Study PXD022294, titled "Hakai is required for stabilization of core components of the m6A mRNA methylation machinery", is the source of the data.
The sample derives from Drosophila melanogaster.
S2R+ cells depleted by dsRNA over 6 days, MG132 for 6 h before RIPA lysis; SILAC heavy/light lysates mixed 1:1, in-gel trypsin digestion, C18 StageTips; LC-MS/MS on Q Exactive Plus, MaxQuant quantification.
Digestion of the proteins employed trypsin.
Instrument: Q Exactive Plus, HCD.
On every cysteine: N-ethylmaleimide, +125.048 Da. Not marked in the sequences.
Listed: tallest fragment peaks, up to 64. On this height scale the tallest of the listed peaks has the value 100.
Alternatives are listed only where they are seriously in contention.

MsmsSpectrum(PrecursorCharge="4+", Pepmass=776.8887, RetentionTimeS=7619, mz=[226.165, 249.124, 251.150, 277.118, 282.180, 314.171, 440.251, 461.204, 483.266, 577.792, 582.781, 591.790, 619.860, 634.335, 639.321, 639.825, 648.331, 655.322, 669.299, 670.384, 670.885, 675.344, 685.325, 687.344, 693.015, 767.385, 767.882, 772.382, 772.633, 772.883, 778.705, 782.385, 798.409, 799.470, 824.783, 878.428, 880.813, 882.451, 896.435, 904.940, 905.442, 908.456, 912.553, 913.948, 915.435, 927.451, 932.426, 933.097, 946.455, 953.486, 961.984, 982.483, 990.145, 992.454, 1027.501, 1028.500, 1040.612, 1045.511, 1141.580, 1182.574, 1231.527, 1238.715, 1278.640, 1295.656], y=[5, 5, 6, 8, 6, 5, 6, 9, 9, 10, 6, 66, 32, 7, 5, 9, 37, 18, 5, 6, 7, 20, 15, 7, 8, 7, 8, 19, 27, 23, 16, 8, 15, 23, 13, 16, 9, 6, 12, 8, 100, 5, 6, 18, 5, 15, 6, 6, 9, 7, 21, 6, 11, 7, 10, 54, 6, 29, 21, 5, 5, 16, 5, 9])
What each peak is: y2 +AK(+8) = 226.17, y4 +EQ = 483.27, y6 +SD = 685.33, y7 +L = 798.41, y8 +E = 927.45, y9 +T = 1028.50, y10 +L = 1141.58, y11 +H = 1278.64, y11++ = 639.83, y12++ +A = 675.34, y16++ = 905.44, y17++ +L = 961.98, y18+++ +H = 687.34, y25+++ = 946.46, y26+++ +M = 990.15, b8 = 932.43, b9 +L = 1045.51, b10 +H = 1182.57, b10++ = 591.79, b11 +L = 1295.66, b11++ = 648.33, b15++ = 878.43, b16++ +A = 913.95, b17++ +H = 982.48, b17+++ = 655.32, b18+++ +L = 693.02, y16-H2O++ = 896.44, b9-H2O = 1027.50, b10-H2O++ = 582.78, b11-H2O++ = 639.32, b16-H2O++ = 904.94, precursor-H2O++++ = 772.38, precursor-NH3++++ = 772.63, TF internal = 249.12, LH internal = 251.15, PTFD internal = 461.20, PTFDAH internal = 669.30, precursor-NH3++++ isotope = 772.88
Peptide: K(+8)MDEYVASLHLPTFDAHLTELSDEQAK(+8)
Match confidence: firm, 99%
Mods: a heavy SILAC label on K1 and a heavy SILAC label on K27; Chemical formula: C124[13C]12H210N30[15N]4O46S; Precursor mass error: +3.7 ppm; Cleavages seen: 15 of 26; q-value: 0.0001; Protein's organism: Drosophila melanogaster; Observed mass: 3103.526 Da